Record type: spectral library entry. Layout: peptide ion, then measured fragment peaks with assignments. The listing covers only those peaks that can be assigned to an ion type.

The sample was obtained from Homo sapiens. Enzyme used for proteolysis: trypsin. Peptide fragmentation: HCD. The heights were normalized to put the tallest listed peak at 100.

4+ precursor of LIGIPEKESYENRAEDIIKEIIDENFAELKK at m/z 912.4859
129.102:53 = y1-H2O
130.086:5 = y1-NH3
143.118:14 = internal-IG-CO
147.113:7 = y1
171.113:4 = internal-IG
199.108:6 = internal-PE-CO
199.180:64 = a2
201.087:3 = internal-AE
215.139:4 = internal-EI-CO
227.102:10 = internal-PE
227.175:39 = b2
242.186:10 = internal-IK
243.134:4 = internal-EI
256.202:3 = a3
275.207:13 = y2
284.196:100 = b3
353.219:4 = internal-IKE-H2O
355.197:8 = internal-PEK
358.162:3 = internal-EDI
369.286:32 = a4
371.228:4 = internal-IKE
388.291:12 = y3
397.280:9 = b4
462.197:4 = internal-ENFA
484.240:7 = internal-PEKE
484.312:5 = internal-IIKE
517.332:9 = y4
588.372:5 = y5
735.442:3 = y6
776.743:3 = b20 3+
777.079:6 = b20 3+ 13C
788.932:5 = y13 2+
849.481:9 = y7
922.953:25 = b16 2+
978.523:12 = y8
979.493:20 = b17 2+
1008.859:4 = y25 3+
1036.037:12 = b18 2+
1084.219:29 = y27 3+
1093.549:31 = y9
1206.634:26 = y10
1319.723:12 = y11
1448.772:20 = y12
1576.863:6 = y13
Reliability: secure

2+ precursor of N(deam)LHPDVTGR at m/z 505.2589
110.072:33 = imm. H
175.120:3 = y1
201.124:5 = a2
213.088:1 = internal-PD
223.156:2 = internal-LH-CO
229.119:1 = b2
235.120:2 = internal-HP
251.151:7 = internal-LH
312.156:1 = internal-PDV
322.673:6 = y6 2+
333.189:1 = y3
338.184:10 = a3
348.169:2 = b3-H2O
349.151:1 = b3-NH3
366.178:14 = b3
382.197:10 = y7-H2O 2+
391.203:23 = y7 2+
432.258:15 = y4
447.745:3 = y8 2+
496.249:1 = precursor-H2O 2+
496.748:3 = precursor-NH3 2+
530.256:2 = y5-NH3
547.285:5 = y5
626.329:1 = y6-H2O
627.315:2 = y6-NH3
644.339:100 = y6
781.396:4 = y7
Reliability: secure

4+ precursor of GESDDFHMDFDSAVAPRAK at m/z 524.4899
102.056:29 = imm. E
110.072:16 = imm. H
120.082:48 = imm. F
129.103:17 = y1-H2O
130.087:15 = y1-NH3
141.103:14 = internal-AP-CO
143.118:13 = internal-AV-CO
147.113:22 = y1
159.077:93 = a2
169.098:10 = internal-AP
171.113:9 = internal-AV
175.073:8 = internal-SD-CO
187.072:41 = b2
201.125:6 = y2-NH3
203.067:11 = internal-SD
235.108:8 = internal-DF-CO
236.157:15 = y4 2+
254.162:5 = internal-PR
256.094:4 = b3-H2O
258.146:4 = internal-SAV
263.104:7 = internal-DF
271.675:17 = y5 2+
274.104:5 = b3
285.135:4 = internal-FH
318.096:7 = internal-SDD
321.210:12 = y6 2+
400.244:6 = y8 2+
454.280:9 = y4-NH3
471.306:89 = y4
542.344:100 = y5
582.209:4 = b10-H2O 2+
636.960:8 = y17 3+
641.413:67 = y6
712.449:17 = y7
722.857:6 = y13 2+
799.483:15 = y8
Reliability: secure

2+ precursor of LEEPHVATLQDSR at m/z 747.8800
102.055:6 = imm. E
110.071:8 = imm. H
175.119:43 = y1
215.139:12 = a2
243.134:39 = b2
262.150:84 = y2
513.771:11 = y9 2+
553.293:10 = y10-H2O 2+
562.294:69 = y10 2+
606.289:32 = b5
617.814:22 = y11-H2O 2+
705.357:14 = b6
719.367:28 = y6
739.374:7 = precursor-NH3 2+
790.405:100 = y7
889.472:51 = y8
1026.538:29 = y9
1123.586:33 = y10
1234.612:11 = y11-H2O
Reliability: secure